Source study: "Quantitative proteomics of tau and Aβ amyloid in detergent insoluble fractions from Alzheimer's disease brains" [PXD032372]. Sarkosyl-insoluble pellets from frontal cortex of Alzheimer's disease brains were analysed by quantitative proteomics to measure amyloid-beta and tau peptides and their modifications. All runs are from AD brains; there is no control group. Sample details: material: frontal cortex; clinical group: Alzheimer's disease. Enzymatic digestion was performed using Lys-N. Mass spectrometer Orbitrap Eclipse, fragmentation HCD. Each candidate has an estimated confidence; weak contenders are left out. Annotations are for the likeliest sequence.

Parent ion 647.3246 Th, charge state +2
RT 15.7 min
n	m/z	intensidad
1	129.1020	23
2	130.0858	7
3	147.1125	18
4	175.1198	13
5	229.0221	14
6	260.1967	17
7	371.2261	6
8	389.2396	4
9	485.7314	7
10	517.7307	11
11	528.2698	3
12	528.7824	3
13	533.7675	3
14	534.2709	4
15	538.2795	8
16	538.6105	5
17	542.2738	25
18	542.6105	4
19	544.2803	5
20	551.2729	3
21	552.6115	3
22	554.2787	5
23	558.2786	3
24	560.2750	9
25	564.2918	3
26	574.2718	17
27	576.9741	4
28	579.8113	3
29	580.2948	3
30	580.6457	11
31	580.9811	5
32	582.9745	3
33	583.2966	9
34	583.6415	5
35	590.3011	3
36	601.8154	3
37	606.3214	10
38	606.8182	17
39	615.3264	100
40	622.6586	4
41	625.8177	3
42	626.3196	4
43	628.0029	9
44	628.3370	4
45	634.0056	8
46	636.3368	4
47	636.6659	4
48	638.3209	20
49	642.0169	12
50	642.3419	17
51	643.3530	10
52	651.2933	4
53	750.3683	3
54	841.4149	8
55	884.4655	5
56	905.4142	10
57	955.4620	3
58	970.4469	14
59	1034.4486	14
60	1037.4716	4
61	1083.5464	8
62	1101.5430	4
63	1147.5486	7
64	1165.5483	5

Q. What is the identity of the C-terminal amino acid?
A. K = lysine.

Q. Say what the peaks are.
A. 147.11 [y1]; 260.20 [y2]; 389.24 [y3]; 651.29 [y5]; 1165.55 [y9]; 643.35 [b5]; 905.41 [b7]; 1034.45 [b8]; 517.73 [b8++]; 1147.55 [b9]; 574.27 [b9++]; 129.10 [y1-H2O]; 130.09 [y1-NH3]; 371.23 [y3-H2O]; 626.32 [b5-NH3]; 841.41 [b7-CH4SO]; 1083.55 [b9-CH4SO]; 615.33 [precursor-CH4SO++]; 638.32 [precursor-H2O++]

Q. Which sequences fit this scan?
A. KKDRDM[+15.9949]DELK - 99%

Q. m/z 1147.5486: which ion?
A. At m/z 1147.5486 the ion is b9, which denotes the first 9 residues (KKDRDMDEL), charge 1+.

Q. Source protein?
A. Sodium/potassium-transporting ATPase subunit alpha-1 (ATP1A1, P05023), residues 27 to 36.

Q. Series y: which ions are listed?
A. y1, y2, y3, y5 and y9.

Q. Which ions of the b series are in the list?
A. b5, b7, b8 and b9.